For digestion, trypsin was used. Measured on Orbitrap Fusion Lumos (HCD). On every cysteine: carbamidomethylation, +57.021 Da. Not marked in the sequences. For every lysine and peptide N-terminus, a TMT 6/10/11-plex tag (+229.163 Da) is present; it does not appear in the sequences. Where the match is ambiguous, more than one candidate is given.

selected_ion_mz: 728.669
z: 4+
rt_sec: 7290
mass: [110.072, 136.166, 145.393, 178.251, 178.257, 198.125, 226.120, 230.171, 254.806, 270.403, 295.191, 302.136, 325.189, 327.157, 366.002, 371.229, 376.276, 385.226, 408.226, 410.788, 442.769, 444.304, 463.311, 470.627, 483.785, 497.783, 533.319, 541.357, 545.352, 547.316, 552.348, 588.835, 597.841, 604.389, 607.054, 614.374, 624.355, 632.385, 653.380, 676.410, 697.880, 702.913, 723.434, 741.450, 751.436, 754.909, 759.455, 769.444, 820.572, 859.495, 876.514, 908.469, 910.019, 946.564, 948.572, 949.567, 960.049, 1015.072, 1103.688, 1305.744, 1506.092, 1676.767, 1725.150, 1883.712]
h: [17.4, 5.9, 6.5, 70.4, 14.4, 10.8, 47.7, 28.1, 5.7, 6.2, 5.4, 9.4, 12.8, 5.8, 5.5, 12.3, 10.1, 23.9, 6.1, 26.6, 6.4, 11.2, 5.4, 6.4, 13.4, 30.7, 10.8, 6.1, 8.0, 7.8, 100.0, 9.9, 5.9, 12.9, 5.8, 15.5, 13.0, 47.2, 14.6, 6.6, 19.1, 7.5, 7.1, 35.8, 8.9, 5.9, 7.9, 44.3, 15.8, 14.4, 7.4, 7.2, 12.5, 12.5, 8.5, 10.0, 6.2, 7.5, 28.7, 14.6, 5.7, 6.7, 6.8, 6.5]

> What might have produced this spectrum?
LTTSHPQVTAELVSDPADSKK
Match confidence: 0.99

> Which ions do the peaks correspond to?
y1 (376.276); y3 (820.572); y3^2 (410.788); y6 (1103.688); y6^2 (552.348); y8 (1305.744); y8^2 (653.380); y9^2 (702.913); y10^2 (759.455); y12^2 (859.495); y13^2 (910.019); b2 (444.304); b3 (545.352); b4 (632.385); b5 (769.444); b5^2 (385.226); b7^2 (497.783); b8^2 (547.316); b9^2 (597.841); b11^2 (697.880); y15-17^2 (1015.072); b4-18 (614.374); b5-18 (751.436); b9-18^2 (588.835); b10-18^2 (624.355); a4 (604.389); a5 (741.450); int. PQ-28 (198.125); int. PQ (226.120); int. TAE (302.136); int. PQV (325.189); immonium H (110.072); cleaved tag (230.171)

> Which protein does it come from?
Putative cell wall binding repeat 2-containing protein (Dhaf_4483, B8FWI6), residues 564 to 584.

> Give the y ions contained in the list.
y1, y3, y6, y8, y9, y10, y12 and y13.